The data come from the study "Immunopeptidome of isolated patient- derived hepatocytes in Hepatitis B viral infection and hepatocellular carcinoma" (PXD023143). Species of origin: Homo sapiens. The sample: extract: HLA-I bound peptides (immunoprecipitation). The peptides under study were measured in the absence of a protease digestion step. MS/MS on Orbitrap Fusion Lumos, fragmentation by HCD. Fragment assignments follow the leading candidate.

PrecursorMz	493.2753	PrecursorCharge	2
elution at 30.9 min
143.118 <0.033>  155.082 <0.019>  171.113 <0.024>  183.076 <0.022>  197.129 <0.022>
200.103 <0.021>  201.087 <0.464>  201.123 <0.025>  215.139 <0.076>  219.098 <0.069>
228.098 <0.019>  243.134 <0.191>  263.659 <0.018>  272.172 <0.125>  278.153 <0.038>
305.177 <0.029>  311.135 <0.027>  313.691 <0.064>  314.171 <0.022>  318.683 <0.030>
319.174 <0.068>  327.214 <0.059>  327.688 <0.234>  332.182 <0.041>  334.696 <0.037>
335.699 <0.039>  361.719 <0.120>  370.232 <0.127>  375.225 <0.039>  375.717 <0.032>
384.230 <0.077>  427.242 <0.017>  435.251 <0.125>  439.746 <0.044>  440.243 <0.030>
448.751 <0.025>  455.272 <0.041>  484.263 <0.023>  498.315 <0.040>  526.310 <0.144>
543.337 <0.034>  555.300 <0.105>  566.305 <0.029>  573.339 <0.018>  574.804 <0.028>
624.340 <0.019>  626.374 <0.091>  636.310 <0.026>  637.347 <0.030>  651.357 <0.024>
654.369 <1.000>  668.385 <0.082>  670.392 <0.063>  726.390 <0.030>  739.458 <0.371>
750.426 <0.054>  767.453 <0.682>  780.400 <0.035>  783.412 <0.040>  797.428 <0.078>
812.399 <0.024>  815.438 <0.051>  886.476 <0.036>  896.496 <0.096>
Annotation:
m/z 143.118: a(2)
m/z 171.113: b(2)
m/z 200.103: int. QA
m/z 201.087: y(2)-H2O
m/z 215.139: int. LE-CO
m/z 219.098: y(2)
m/z 243.134: int. LE
m/z 263.659: b(5)++
m/z 314.171: y(3)-H2O
m/z 318.683: b(6)-H2O++
m/z 319.174: b(6)-NH3++
m/z 327.214: b(3)
m/z 327.688: b(6)++
m/z 332.182: y(3)
m/z 375.225: b(7)-H2O++
m/z 375.717: b(7)-NH3++
m/z 384.230: b(7)++
m/z 427.242: int. ARQA
m/z 439.746: b(8)-H2O++
m/z 440.243: b(8)-NH3++
m/z 448.751: b(8)++
m/z 455.272: b(4)
m/z 484.263: int. RQAQ
m/z 498.315: a(5)
m/z 526.310: b(5)
m/z 626.374: a(6)
m/z 637.347: b(6)-NH3
m/z 654.369: b(6)
m/z 739.458: a(7)
m/z 750.426: b(7)-NH3
m/z 767.453: b(7)
m/z 797.428: y(7)-H2O
m/z 815.438: y(7)
m/z 886.476: y(8)
m/z 896.496: b(8)
Rank 1: VARQAQLEA, probability 0.99
Chemical formula: C41H72N14O14
Mass error: +0.8 ppm
Intensity explained: 76%
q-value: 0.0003
From protein: SH3 domain-binding protein 5 (SH3BP5, O60239)
Protein's organism: Homo sapiens
Stretches of unproven order: none